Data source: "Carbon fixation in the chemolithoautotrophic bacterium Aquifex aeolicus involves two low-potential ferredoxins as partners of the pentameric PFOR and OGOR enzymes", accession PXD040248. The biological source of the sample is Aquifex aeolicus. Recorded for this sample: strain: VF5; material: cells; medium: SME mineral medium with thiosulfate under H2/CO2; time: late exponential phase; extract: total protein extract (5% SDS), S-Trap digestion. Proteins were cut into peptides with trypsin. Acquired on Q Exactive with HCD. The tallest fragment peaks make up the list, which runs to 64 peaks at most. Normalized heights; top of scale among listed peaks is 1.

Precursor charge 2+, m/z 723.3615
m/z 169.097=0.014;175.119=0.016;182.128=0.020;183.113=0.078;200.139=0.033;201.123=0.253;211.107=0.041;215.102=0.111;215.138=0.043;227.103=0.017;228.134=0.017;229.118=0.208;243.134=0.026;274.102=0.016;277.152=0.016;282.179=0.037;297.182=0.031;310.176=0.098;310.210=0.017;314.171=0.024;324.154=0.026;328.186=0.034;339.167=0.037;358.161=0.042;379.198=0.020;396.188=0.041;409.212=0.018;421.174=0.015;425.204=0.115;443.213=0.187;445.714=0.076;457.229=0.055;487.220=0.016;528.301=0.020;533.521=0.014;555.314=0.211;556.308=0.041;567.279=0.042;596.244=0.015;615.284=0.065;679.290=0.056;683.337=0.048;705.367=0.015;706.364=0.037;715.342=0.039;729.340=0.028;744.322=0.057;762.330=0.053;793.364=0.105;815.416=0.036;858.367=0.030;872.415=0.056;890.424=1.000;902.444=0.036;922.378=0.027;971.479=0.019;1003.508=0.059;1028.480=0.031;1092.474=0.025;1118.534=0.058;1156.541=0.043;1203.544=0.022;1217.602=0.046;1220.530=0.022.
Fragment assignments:
| m/z | ion |
|---|---|
| 890.42 | y7 |
| 201.12 | a2 |
| 229.12 | b2 |
| 443.21 | b4 |
| 425.20 | b4-H2O |
| 215.10 | int(VD) |
| 793.36 | y6 |
| 310.18 | b3-H2O |
| 445.71 | y7++ |
| 1003.51 | y8 |
| 1118.53 | y9 |
| 744.32 | int(PPEYQE) |
| 679.29 | y5-NH3 |
| 872.42 | y7-H2O |
| 1217.60 | y10 |
| 567.28 | y4 |
| 211.11 | b2-H2O |
| 328.19 | b3 |
| 324.15 | int(PPE) |
| 314.17 | int(VVD) |
| 227.10 | int(PE) |
| 487.22 | int(PPEY) |
| 421.17 | int(EYQ) |
Candidate sequences:
1. EVVDIPPEYQEK | 0.99
PTMs: none
Calculated mass: 1444.7086 Da
Precursor error: -0.1 ppm
Share of listed intensity explained: 65%
Organism: Aquifex aeolicus
Specificity: one end was not made by the enzyme